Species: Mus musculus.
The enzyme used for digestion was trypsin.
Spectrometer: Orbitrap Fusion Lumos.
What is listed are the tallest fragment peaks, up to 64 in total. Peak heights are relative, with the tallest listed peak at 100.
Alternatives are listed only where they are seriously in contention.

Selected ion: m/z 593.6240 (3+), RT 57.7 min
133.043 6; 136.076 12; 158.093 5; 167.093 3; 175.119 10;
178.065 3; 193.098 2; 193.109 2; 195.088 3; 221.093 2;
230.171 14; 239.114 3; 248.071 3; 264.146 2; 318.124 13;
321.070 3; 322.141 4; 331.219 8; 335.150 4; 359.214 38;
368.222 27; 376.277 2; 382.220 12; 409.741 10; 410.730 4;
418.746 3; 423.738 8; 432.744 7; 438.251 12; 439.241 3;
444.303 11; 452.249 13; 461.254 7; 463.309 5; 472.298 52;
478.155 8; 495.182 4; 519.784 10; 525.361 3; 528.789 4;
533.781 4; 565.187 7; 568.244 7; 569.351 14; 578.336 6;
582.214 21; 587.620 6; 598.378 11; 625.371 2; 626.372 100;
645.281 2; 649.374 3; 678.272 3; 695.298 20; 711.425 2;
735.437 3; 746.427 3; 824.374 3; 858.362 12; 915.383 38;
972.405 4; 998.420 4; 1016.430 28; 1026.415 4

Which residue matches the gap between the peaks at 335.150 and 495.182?
Taking the difference yields 160.032, in agreement with cysteine (C) with carbamidomethylation, residue mass 160.031.

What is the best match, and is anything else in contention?
* [+229.1629]-ELPGHTGYLSC[+57.0215]C[+57.0215]R - 0.99

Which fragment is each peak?
133.043 [immonium C(cam)]; 136.076 [immonium Y]; 158.093 [y1-17]; 167.093 [int(GH-28)]; 175.119 [y1]; 193.098 [int(GY-28)]; 195.088 [int(GH)]; 221.093 [int(GY)]; 230.171 [cleaved tag]; 239.114 [int(HT)]; 248.071 [int(SC[+57.0215])]; 318.124 [y2-17]; 321.070 [int(C[+57.0215]C[+57.0215])]; 322.141 [int(TGY)]; 331.219 [a1]; 335.150 [y2]; 359.214 [b1]; 382.220 [b5(2+)]; 423.738 [b6-18(2+)]; 432.744 [b6(2+)]; 444.303 [a2]; 452.249 [b7-18(2+)]; 461.254 [b7(2+)]; 472.298 [b2]; 478.155 [y3-17]; 495.182 [y3]; 533.781 [b8-18(2+)]; 565.187 [y4-17]; 568.244 [y9-18(2+)]; 569.351 [b3]; 582.214 [y4]; 587.620 [precursor-18(3+)]; 598.378 [a4]; 626.372 [b4]; 645.281 [y11-18(2+)]; 678.272 [y5-17]; 695.298 [y5]; 858.362 [y6]; 915.383 [y7]; 998.420 [y8-18]; 1016.430 [y8]